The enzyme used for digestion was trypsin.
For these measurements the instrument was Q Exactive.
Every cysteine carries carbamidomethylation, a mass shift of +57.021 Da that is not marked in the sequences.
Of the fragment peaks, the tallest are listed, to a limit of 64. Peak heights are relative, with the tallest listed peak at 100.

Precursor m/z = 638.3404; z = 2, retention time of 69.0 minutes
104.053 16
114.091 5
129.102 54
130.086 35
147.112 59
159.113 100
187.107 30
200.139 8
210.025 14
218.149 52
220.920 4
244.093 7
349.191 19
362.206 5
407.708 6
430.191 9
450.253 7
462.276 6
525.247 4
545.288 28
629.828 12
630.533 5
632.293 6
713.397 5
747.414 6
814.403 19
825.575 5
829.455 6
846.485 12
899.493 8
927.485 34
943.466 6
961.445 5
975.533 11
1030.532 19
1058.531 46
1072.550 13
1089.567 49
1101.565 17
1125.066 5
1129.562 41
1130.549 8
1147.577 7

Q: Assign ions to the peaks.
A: 147.112 y1 | 218.149 y2 | 349.191 y3 | 462.276 y4 | 747.414 y6 | 846.485 y7 | 975.533 y8 | 1089.567 y9 | 545.288 y9^2+ | 187.107 b2 | 430.191 b4 | 814.403 b7 | 407.708 b7^2+ | 927.485 b8 | 1058.531 b9 | 1129.562 b10 | 129.102 y1-H2O | 130.086 y1-NH3 | 200.139 y2-H2O | 829.455 y7-NH3 | 1072.550 y9-NH3 | 159.113 a2 | 899.493 a8 | 1030.532 a9 | 1101.565 a10 | 629.828 p-NH3^2+ | 244.093 int. NE | 104.053 imm(M)

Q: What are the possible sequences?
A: SVNEVREIMAK
Match probability: 99%
Next best: none

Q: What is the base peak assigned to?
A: m/z 159.113 is labelled a2, which refers to the first 2 residues (SV), charge 1+, minus CO.

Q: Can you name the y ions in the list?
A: y1, y2, y3, y4, y6, y7, y8 and y9.

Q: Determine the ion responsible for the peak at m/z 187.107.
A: It is b2 at m/z 187.107: the first 2 residues (SV), charge 1+.

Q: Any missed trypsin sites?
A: 1; cleavage was missed after R6.